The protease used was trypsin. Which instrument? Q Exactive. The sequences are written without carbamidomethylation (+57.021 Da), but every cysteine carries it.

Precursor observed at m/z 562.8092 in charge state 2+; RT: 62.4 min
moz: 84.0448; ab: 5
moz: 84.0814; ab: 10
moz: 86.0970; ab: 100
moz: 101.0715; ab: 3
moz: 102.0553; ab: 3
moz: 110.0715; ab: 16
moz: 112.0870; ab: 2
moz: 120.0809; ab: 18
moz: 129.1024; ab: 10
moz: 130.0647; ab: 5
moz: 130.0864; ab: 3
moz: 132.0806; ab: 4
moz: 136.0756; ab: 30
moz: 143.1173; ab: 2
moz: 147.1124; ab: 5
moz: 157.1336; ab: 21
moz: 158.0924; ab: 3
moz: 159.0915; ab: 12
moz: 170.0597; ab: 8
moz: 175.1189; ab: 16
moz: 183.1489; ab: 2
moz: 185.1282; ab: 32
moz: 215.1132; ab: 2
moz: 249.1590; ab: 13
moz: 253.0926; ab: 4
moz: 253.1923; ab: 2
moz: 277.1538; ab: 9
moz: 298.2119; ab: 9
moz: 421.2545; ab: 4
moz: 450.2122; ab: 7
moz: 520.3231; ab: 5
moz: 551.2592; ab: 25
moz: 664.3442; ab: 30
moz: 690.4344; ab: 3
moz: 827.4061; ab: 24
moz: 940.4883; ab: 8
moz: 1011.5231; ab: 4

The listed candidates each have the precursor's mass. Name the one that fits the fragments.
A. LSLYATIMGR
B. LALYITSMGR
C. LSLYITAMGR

Answer: B
Ion matches (b and y): 2 for A, 9 for B and 2 for C.

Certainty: very high, 99%
Annotated peaks: imm. L/I 86.0970 | imm. R-NH3 112.0870 | imm. Y 136.0756 | a2+ 157.1336 | y1-NH3+ 158.0924 | y1+ 175.1189 | b2+ 185.1282 | y2-NH3+ 215.1132 | internal-LY-CO 249.1590 | internal-LY 277.1538 | b3+ 298.2119 | y4+ 450.2122 | y5+ 551.2592 | y6+ 664.3442 | y7+ 827.4061 | y8+ 940.4883 | y9+ 1011.5231